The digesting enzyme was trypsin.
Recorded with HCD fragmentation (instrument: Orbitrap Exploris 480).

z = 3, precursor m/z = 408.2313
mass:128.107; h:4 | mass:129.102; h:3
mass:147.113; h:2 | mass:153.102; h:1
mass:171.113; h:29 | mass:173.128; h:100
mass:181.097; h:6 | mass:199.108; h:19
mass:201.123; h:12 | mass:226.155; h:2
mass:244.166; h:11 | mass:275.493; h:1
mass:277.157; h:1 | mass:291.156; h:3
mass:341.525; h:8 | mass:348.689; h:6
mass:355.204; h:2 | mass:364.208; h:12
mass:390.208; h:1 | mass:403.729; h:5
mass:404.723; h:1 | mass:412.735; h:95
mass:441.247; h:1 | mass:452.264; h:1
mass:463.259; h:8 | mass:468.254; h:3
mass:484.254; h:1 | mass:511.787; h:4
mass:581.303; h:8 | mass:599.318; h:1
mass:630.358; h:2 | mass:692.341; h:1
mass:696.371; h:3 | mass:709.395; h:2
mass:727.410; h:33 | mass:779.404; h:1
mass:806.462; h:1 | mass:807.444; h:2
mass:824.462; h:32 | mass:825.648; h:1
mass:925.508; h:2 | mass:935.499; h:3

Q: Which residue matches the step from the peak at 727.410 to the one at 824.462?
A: The observed gap, 97.052, agrees with the residue mass of proline (P), 97.053.

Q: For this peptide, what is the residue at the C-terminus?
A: Residue: lysine (K).

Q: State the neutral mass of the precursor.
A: Neutral mass = 3 × (m/z − 1.00728) = 1221.672 Da.

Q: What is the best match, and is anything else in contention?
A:
  SLPTPPTREPK	99%

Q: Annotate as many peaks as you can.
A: 173.128 is a2, 412.735 is y7++, 727.410 is y6, 824.462 is y7, 171.113 is PT-CO internal, 199.108 is PT internal, 364.208 is y6++, 201.123 is b2, 244.166 is y2, 341.525 is y9+++, 581.303 is PPTRE internal, 463.259 is y8++, 181.097 is PT-H2O internal, 403.729 is y7-H2O++, 511.787 is y9++, 129.102 is y1-H2O, 925.508 is y8, 630.358 is y5, 807.444 is y7-NH3, 147.113 is y1, 709.395 is y6-H2O, 226.155 is y2-H2O, 484.254 is PTRE internal, 452.264 is PPTR internal